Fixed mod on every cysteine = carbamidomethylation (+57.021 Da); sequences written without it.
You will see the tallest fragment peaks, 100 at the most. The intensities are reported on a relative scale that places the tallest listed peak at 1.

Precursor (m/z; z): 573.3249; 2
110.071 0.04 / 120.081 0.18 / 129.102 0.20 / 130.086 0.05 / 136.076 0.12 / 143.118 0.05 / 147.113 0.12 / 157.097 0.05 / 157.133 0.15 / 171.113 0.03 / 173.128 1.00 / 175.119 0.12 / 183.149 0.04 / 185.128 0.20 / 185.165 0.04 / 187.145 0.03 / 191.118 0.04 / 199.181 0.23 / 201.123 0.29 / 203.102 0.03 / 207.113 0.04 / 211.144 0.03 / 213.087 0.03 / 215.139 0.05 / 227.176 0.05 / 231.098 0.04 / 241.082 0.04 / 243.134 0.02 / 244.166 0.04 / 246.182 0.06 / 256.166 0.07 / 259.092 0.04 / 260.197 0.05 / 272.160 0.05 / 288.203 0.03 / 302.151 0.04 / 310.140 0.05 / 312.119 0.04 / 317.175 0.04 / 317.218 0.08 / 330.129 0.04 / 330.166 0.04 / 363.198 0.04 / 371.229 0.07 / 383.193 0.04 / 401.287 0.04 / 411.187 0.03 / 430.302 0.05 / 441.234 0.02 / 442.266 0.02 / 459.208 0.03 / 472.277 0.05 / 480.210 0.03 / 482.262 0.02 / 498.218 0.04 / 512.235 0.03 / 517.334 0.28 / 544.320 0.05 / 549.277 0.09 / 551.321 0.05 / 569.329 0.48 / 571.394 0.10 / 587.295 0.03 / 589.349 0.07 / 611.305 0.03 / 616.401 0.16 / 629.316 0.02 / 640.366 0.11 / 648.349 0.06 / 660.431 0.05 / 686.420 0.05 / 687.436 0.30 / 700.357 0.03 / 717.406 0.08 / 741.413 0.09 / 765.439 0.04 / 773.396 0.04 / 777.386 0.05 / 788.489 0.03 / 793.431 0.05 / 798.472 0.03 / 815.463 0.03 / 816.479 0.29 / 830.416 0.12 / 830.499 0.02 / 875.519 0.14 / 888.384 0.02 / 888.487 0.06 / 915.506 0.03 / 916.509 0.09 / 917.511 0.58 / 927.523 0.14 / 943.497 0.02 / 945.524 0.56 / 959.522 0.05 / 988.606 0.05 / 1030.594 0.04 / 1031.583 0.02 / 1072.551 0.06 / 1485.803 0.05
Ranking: {"SIEEAVSLAVK": "very strong"}
Theoretical neutral mass: 1144.6340 Da
Mass error: +1.1 ppm
Bond coverage: 9 of 10
Termini: one end was not made by the enzyme
Peaks accounted for: y1-H2O = 129.10; y1-NH3 = 130.09; y1 = 147.11; a2 = 173.13; b2 = 201.12; y2 = 246.18; internal SLA = 272.16; internal EEA-H2O = 312.12; y3 = 317.22; internal EEA = 330.13; b3 = 330.17; internal AVSL = 371.23; y4 = 430.30; b4 = 459.21; b5-H2O = 512.24; y5 = 517.33; b6-H2O = 611.31; y6 = 616.40; b6 = 629.32; y7 = 687.44; y8-H2O = 798.47; y8 = 816.48; y9 = 945.52

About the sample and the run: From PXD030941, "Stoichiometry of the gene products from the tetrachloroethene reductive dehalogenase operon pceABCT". The proteins underwent trypsin digestion. MS instrument: Orbitrap Exploris 480.